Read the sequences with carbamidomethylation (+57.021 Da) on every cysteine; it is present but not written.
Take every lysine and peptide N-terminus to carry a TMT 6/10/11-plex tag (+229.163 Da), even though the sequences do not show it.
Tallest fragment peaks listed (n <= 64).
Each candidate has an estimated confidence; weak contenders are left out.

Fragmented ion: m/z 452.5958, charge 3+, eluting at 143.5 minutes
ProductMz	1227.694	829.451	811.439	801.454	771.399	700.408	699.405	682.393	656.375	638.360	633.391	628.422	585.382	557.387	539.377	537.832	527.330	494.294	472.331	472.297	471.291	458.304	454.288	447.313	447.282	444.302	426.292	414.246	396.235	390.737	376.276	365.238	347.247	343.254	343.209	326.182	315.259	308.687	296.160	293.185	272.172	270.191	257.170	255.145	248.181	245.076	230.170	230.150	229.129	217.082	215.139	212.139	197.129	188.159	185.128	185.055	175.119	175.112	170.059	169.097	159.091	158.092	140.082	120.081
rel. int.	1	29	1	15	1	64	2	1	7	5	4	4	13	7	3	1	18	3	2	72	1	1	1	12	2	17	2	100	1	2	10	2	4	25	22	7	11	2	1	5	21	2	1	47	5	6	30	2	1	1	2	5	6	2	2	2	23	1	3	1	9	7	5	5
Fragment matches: y1-NH3+ at 158.092; internal AP at 169.097; y1+ at 175.119; internal IA at 185.128; internal DE-CO at 217.082; intact tag at 230.170; internal DE at 245.076; y2-NH3+ at 255.145; y2+ at 272.172; a1+ at 315.259; y3-NH3+ at 326.182; y3+ at 343.209; b1+ at 343.254; y4-H2O+ at 396.235; y4+ at 414.246; a2+ at 444.302; b2-H2O+ at 454.288; b2+ at 472.297; y5+ at 527.330; a3+ at 557.387; b3+ at 585.382; y6-H2O+ at 638.360; y6+ at 656.375; b4-H2O+ at 682.393; b4+ at 700.408; y7+ at 771.399; a5+ at 801.454; b5-H2O+ at 811.439; b5+ at 829.451
Sequence: LEIDEIAAPR
Chance of being right: 0.99
Runners-up: n/a
PTMs: only the fixed ones; Calculated mass: 1354.7659 Da; Intensity explained: 83%; Bond coverage: 9 of 9; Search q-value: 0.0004; Protein: N(6)-adenosine-methyltransferase non-catalytic subunit METTL14 (METTL14, Q9HCE5); Organism: Homo sapiens; Order taken from the database: none

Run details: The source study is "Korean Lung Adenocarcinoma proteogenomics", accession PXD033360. The sample derives from Homo sapiens. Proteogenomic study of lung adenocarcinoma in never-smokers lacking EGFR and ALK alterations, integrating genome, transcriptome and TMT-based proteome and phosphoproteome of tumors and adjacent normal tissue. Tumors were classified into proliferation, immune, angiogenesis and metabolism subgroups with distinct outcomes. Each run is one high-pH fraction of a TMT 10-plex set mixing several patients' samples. Recorded for this sample: material: lung tissue; clinical group: never-smoker lung adenocarcinoma without EGFR or ALK alteration; extract: tryptic peptides, high-pH reversed-phase fraction, global proteome; fraction: 5. The enzyme used for digestion was trypsin. Setup: Q Exactive, HCD.